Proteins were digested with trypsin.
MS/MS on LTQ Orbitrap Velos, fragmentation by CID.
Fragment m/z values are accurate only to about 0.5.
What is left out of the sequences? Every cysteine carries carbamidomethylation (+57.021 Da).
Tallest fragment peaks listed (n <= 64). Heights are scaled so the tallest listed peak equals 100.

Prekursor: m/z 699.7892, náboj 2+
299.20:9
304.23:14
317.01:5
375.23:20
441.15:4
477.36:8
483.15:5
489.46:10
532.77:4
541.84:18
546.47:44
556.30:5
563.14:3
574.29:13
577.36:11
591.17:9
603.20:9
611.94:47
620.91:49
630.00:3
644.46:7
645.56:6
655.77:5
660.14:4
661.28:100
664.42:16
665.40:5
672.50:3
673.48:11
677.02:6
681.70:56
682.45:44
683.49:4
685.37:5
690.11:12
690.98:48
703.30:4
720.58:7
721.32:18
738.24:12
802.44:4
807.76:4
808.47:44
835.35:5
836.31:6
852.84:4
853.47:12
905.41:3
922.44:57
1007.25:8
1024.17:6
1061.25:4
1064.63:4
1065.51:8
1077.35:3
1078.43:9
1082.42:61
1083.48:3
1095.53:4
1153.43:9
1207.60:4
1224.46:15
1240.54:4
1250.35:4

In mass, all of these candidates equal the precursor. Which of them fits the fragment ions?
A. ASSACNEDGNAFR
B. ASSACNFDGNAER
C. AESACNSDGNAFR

The peptide is ASSACNFDGNAER (B).

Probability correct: 99%
Explained peaks: 661.28 (y6+); 1082.42 (y9+); 922.44 (y8+); 620.91 (y11++); 690.98 (precursor-H2O++); 611.94 (y11-H2O++); 546.47 (y5+); 808.47 (y7+); 375.23 (y3+); 541.84 (y9++); 721.32 (b7-NH3+); 664.42 (y12++); 1224.46 (b12+); 304.23 (y2+); 574.29 (b6-NH3+); 853.47 (b8+); 738.24 (b7+); 577.36 (y10++); 489.46 (y4+); 591.17 (b6+); 1078.43 (b11-NH3+); 299.20 (b4-H2O+); 1153.43 (y10+); 1007.25 (b10-NH3+); 477.36 (b5+); 1065.51 (y9-NH3+); 836.31 (b8-NH3+); 317.01 (b4+); 835.35 (b8-H2O+); 1095.53 (b11+); 1240.54 (y11+); 1207.60 (b12-NH3+); 1077.35 (b11-H2O+); 905.41 (y8-NH3+); 1083.48 (y9+ isotope)